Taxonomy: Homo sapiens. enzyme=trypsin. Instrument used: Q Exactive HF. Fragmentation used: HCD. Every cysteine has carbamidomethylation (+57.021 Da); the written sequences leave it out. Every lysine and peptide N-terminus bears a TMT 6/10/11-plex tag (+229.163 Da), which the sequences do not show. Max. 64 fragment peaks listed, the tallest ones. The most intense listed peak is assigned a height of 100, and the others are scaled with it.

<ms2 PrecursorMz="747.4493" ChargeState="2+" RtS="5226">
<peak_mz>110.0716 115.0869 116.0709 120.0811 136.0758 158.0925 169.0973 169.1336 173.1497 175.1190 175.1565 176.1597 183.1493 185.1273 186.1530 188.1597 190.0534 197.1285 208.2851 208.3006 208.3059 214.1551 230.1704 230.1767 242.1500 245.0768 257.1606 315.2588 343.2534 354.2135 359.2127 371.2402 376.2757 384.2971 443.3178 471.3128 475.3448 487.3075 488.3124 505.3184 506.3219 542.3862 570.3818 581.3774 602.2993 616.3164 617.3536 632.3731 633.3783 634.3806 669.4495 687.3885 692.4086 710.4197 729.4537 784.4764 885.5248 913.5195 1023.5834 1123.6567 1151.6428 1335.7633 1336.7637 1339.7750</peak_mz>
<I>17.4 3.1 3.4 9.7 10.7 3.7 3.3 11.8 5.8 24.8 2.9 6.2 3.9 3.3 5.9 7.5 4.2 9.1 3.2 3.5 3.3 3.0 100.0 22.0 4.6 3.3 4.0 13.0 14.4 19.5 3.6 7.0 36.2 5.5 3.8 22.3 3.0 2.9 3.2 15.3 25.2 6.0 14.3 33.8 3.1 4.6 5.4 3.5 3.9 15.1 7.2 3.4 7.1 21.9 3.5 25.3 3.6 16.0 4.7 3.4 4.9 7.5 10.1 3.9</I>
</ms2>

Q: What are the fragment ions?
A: {"y1-NH3": 158.0925, "y1": 175.1190, "whole tag": 230.1704, "y2-NH3": 257.1606, "a1": 315.2588, "b1": 343.2534, "y3-NH3": 354.2135, "y3": 371.2402, "a2": 443.3178, "b2": 471.3128, "a3": 542.3862, "b3": 570.3818, "y5": 581.3774, "b4": 669.4495, "y6": 710.4197, "b5": 784.4764, "a6": 885.5248, "b6": 913.5195, "y9": 1023.5834, "b8": 1123.6567, "y10": 1151.6428}

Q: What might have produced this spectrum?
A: LQVVDQ(+0.98)PLPVR 99%

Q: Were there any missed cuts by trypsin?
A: No.